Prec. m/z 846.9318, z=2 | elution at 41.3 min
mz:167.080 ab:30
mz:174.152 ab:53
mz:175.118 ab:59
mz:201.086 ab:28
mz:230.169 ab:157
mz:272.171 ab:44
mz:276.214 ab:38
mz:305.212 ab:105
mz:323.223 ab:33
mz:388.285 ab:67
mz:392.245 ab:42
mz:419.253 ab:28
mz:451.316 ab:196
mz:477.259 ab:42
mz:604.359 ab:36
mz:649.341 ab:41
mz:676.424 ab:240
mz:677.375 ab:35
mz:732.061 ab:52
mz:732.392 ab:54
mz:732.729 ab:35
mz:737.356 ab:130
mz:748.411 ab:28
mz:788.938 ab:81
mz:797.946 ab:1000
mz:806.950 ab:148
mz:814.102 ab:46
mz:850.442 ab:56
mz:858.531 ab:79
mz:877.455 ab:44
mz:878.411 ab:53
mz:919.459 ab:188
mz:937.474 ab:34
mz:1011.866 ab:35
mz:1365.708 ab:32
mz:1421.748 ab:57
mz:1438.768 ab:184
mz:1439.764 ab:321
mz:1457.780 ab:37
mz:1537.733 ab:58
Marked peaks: 451.32 y1 +K(tmtpro), 676.42 y3 +PQ, 392.25 b1 +(tmtpro)-S, 737.36 b4 +TED, 850.44 b5 +L, 858.53 y5-H3PO4, 919.46 b6-H3PO4, 797.95 prec-H3PO4++, 305.21 whole tag
Match: (tmtpro)-STEDLS(ph)PQK(tmtpro) 0.99
Chemical formula: C57[13C]14H120N13[15N]4O27P | Cleavages seen: 5 of 8 | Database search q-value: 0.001 | Order not fixed by the main ion series: T2-D4, P7-Q8

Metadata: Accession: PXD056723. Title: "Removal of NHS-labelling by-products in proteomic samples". The study covers Homo sapiens and Bos taurus. Experimental condition: strain: Expi293; material: cell line tryptic peptides; treatment: pooled quench conditions; extract: phosphopeptide enriched (Zr IMAC); pooled channels: Tris, hydroxylamine, methylamine quench. Digest: trypsin. Spectra from Orbitrap Ascend, fragmentation method HCD.